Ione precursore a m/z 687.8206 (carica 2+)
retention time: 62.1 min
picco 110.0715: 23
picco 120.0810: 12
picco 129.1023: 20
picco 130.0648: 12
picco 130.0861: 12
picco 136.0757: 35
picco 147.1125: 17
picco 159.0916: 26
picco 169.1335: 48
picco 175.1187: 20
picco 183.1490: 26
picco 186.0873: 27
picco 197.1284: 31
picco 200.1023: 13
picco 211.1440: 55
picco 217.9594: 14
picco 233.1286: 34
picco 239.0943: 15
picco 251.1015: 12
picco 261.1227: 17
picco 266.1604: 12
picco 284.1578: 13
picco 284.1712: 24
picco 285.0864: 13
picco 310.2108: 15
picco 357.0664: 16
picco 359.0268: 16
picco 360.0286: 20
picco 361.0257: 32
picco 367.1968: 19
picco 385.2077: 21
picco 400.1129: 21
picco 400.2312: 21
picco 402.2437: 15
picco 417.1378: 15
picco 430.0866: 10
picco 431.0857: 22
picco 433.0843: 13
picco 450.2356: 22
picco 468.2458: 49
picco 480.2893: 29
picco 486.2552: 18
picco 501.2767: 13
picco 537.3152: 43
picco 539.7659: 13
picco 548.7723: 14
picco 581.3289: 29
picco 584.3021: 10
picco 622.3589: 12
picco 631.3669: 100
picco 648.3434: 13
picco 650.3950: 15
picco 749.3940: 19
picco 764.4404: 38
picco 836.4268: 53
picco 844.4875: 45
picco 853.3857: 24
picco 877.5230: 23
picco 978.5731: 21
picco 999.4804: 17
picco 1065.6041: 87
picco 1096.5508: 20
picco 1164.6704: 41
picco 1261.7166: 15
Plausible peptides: {"YDPYSTFTPQR": 0.99}
Modifications: none
Molecular formula: C63H87N15O20
Calculated mass: 1373.6252 Da
Precursor error: +1.1 ppm
Matched intensity: 17%
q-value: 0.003
Organism: Phaffia rhodozyma
Observed mass: 1373.627 Da
Cleavage: one end was not made by the enzyme
Residues the ladder does not order: Y1-D2, P9-Q10
Interpreted peaks: 120.0810 = F immonium; 136.0757 = Y immonium; 175.1187 = y1; 251.1015 = a2; 400.2312 = y3; 501.2767 = y4; 539.7659 = y9-H2O²⁺; 548.7723 = y9²⁺; 648.3434 = y5; 749.3940 = y6; 836.4268 = y7; 999.4804 = y8; 1096.5508 = y9

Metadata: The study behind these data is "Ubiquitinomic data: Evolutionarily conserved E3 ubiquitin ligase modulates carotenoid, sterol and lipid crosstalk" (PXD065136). The sample material stems from Phaffia rhodozyma. Sample conditions: strain: CBS 6938; genotype: wild type; material: cells; time: 12 h culture; extract: K-ε-GG ubiquitin remnant peptide enrichment. The sample was digested using trypsin. How were the spectra acquired? On Q Exactive HF-X, using HCD.